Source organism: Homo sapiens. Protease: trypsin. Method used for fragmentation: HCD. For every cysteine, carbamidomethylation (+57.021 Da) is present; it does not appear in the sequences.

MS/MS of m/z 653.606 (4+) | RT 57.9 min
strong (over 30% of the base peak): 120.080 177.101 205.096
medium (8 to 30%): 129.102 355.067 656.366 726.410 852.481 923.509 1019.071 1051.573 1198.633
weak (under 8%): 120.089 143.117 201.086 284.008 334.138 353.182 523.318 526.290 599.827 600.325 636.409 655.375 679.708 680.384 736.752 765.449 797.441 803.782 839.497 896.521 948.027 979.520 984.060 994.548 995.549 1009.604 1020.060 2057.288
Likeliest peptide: GFEAAVAAGAKEVVIFGAASELFTKK
P(correct): 99%
PTMs: none
Calculated mass: 2610.4057 Da
Protein: Hydroxymethylglutaryl-CoA lyase, mitochondrial (HMGCL, P35914)
Taxon: Homo sapiens
Neutral mass: 2610.395 Da
Residues the ladder does not order: G1-F2, A4-V6, G9-V14, F23-K26
Peak annotations: F immonium 120.08 | y1-H2O 129.10 | a2 177.10 | int(EA) 201.09 | b2 205.10 | b3 334.14 | y4 523.32 | y10²⁺ 526.29 | y11²⁺ 599.83 | y5 636.41 | y12²⁺ 656.37 | y20³⁺ 679.71 | y6 765.45 | y7 852.48 | y8 923.51 | y18²⁺ 948.03 | b21-H2O²⁺ 979.52 | y9 994.55 | y9+i 995.55 | y20²⁺ 1019.07 | y10 1051.57 | y11 1198.63